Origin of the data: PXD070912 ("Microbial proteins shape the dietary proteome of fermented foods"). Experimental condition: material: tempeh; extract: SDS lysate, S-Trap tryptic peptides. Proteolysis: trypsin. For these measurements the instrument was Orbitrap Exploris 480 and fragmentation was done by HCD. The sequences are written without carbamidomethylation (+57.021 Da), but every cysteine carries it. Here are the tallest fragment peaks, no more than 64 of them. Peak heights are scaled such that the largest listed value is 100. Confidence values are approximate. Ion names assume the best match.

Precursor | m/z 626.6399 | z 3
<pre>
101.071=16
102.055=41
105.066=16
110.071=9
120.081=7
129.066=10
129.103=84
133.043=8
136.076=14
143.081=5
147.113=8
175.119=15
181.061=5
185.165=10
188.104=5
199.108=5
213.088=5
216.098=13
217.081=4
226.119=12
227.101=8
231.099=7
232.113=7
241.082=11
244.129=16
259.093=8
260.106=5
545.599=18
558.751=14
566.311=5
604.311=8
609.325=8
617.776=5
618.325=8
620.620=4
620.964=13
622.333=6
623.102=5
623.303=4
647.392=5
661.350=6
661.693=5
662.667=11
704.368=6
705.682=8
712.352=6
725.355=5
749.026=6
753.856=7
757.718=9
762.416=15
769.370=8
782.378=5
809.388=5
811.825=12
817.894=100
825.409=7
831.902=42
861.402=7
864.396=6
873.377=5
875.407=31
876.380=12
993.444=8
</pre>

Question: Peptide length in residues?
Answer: Residues: 16.

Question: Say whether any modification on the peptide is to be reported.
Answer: Yes, deamidation on N10.

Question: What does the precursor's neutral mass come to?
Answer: The neutral mass is 1876.898 Da, from (m/z − 1.00728) × 3.

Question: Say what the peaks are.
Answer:
  175.119 y1 +R
  647.392 y5
  762.416 y6 +D
  604.311 y10^2
  712.352 y12^2 +SE
  769.370 y13^2 +N
  817.894 y14^2 +P
  545.599 y14^3
  875.407 y15^2 +D
  244.129 b2 +KD
  558.751 b10^2
  809.388 y14-NH3^2
  226.119 b2-H2O
  227.101 b2-NH3
  620.964 precursor-NH3^3
  102.055 imm(E)
  136.076 imm(Y)

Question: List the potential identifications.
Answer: KDPNSESRSN[+0.9840]DVYLPR (very likely)